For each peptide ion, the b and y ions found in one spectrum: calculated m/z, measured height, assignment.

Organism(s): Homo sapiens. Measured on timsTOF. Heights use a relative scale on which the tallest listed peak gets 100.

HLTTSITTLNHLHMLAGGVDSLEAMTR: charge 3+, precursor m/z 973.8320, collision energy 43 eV
(251.150 58) b(2)|(453.246 25) b(4)|(607.287 10) y(5)|(666.867 71) b(12)++|(794.385 82) y(15)++
(800.917 71) b(14)++|(921.488 100) b(17)++|(976.477 53) y(18)++|(999.533 10) b(19)++|(1078.520 58) y(10)
(1206.578 75) y(12)|(1284.649 69) y(24)++|(1335.173 67) y(25)++

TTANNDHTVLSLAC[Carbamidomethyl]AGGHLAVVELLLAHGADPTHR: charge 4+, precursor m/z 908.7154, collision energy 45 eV
(477.717 77) b(9)++|(481.234 84) y(9)++|(502.226 59) b(5)|(510.278 79) y(4)|(577.775 22) b(11)++
(617.253 37) b(6)|(625.305 44) y(5)|(634.318 80) b(12)++|(696.342 68) y(6)|(753.364 89) y(7)
(754.311 32) b(7)|(764.915 84) y(14)++|(814.449 19) y(15)++|(849.968 39) y(16)++|(855.359 16) b(8)
(890.423 80) y(8)|(906.510 68) y(17)++|(910.921 42) b(18)++|(954.428 47) b(9)|(961.460 45) y(9)
(967.463 100) b(19)++|(1002.981 63) b(20)++|(1074.544 31) y(10)|(1338.665 49) b(13)|(1429.755 34) y(13)

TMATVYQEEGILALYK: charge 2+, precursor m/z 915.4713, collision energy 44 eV
(310.176 28) y(2)|(405.180 94) b(4)|(504.249 60) b(5)|(607.381 82) y(5)|(906.529 38) y(8)
(1035.572 100) y(9)|(1326.694 53) y(11)

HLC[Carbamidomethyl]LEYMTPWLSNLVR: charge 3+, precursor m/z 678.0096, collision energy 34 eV
(492.785 38) y(8)++|(501.314 29) y(4)|(524.265 54) b(4)|(588.346 38) y(5)|(653.308 65) b(5)
(701.430 30) y(6)|(816.371 100) b(6)|(887.510 16) y(7)|(947.411 30) b(7)|(984.562 5) y(8)
(1048.459 35) b(8)

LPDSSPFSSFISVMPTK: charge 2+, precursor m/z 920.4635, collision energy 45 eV
(326.171 45) b(3)|(345.213 77) y(3)|(476.254 65) y(4)|(500.235 35) b(5)|(575.322 63) y(5)
(662.354 37) y(6)|(744.356 100) b(7)|(922.507 39) y(8)|(1243.639 65) y(11)|(1265.605 22) b(12)

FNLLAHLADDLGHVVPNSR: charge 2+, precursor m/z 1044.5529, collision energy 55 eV
(262.119 38) b(2)|(375.203 37) b(3)|(473.247 100) y(4)|(488.287 23) b(4)|(559.324 32) b(5)
(572.315 40) y(5)|(671.383 37) y(6)|(696.383 42) b(6)|(808.442 32) y(7)|(809.467 45) b(7)
(865.464 33) y(8)|(880.504 19) b(8)|(978.548 56) y(9)|(995.531 41) b(9)|(1208.602 19) y(11)
(1392.723 35) y(13)|(1417.722 12) b(13)

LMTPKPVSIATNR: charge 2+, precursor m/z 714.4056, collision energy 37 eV
(289.162 20) y(2)|(346.180 58) b(3)|(571.327 27) b(5)|(661.363 24) y(6)|(760.431 44) y(7)
(857.484 100) y(8)|(967.565 13) b(9)|(985.579 24) y(9)|(1082.632 22) y(10)

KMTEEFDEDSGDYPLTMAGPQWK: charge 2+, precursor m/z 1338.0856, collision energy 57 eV
(615.325 64) y(5)|(619.276 58) b(5)|(686.362 57) y(6)|(766.344 53) b(6)|(817.403 39) y(7)
(918.450 100) y(8)|(1010.414 24) b(8)|(1031.534 70) y(9)|(1125.440 52) b(9)|(1128.587 39) y(10)

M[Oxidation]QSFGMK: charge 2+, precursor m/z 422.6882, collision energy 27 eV
(278.153 39) y(2)|(335.175 21) y(3)|(482.243 34) y(4)|(567.223 20) b(5)|(569.275 100) y(5)
(697.334 28) y(6)

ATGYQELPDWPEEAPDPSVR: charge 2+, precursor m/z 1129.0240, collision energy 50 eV
(458.272 55) y(4)|(521.235 46) b(5)|(650.278 33) b(6)|(670.352 42) y(6)|(741.389 16) y(7)
(763.362 37) b(7)|(1096.527 100) y(10)

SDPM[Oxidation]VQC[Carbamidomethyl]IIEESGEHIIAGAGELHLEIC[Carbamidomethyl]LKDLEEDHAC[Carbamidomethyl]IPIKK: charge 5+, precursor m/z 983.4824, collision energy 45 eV
(300.119 62) b(3)|(447.154 63) b(4)|(483.781 49) y(8)++|(485.345 20) y(4)|(546.223 14) b(5)
(598.429 16) y(5)|(674.281 45) b(6)|(829.496 27) y(7)|(834.312 30) b(7)|(947.396 32) b(8)
(984.998 36) y(16)++|(1041.540 37) y(17)++|(1060.480 30) b(9)|(1210.625 46) y(10)|(1231.133 100) y(20)++
(1480.254 26) y(26)++

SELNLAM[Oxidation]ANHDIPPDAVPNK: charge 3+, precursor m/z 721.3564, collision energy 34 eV
(533.282 50) y(10)++|(557.293 33) b(5)|(775.365 74) b(7)|(803.388 73) y(15)++|(837.446 55) y(8)
(902.930 100) b(17)++|(973.494 76) y(18)++|(1008.478 55) b(19)++

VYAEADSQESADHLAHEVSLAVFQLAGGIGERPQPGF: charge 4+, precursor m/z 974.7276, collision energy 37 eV
(263.139 32) b(2)|(320.160 50) y(3)|(334.176 86) b(3)|(444.222 66) y(8)++|(534.256 21) b(5)
(545.272 45) y(5)|(557.786 40) y(11)++|(593.304 100) y(12)++|(649.846 19) y(13)++|(701.373 28) y(6)
(830.416 17) y(7)|(887.437 25) y(8)|(1057.542 32) y(10)|(1076.993 54) b(20)++|(1112.511 29) b(21)++
(1114.564 54) y(11)|(1162.046 65) b(22)++|(1185.601 37) y(12)|(1235.580 39) b(23)++|(1298.685 25) y(13)
(1299.609 28) b(24)++|(1356.151 18) b(25)++